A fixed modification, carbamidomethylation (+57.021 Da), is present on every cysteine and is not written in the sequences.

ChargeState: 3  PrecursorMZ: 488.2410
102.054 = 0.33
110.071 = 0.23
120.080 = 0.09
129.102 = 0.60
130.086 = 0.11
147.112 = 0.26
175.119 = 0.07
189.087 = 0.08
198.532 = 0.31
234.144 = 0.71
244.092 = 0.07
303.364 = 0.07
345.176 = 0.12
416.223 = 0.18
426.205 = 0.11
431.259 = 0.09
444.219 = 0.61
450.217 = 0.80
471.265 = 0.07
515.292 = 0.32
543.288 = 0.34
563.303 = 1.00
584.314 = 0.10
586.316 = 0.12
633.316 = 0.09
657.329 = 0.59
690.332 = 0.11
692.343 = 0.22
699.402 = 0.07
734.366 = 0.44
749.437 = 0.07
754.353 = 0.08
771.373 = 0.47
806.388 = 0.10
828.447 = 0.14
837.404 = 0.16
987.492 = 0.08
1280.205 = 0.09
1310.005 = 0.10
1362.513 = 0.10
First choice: ARDTVNNELSESK
How sure: near certain
Precursor error: -3.3 ppm
Matched intensity: 72%
Backbone bonds with an ion: 8 of 12
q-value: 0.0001
Protein: Putative prefoldin subunit (G4VL14)
Location: 94-106
Protein's organism: Schistosoma mansoni
Observed mass: 1461.701 Da
Residues the ladder does not order: A1-T4, S10-E11
Matched peaks:
y5	563.303
y4	450.217
y2	234.144
b4	444.219
y1-H2O	129.102
b6	657.329
b7	771.373
b5	543.288
imm(E)	102.054
a5	515.292
y1	147.112
y6	692.343
a4	416.223
y3-H2O	345.176
y1-NH3	130.086
b4-H2O	426.205
y7	806.388
b7-NH3	754.353
int. NE	244.092

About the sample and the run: The sample material stems from Schistosoma mansoni. Sample details: material: esophageal fragment of adult worm; time: adult, 45 days after mouse infection. Peptides were produced with trypsin as the protease. MS used: Q Exactive HF.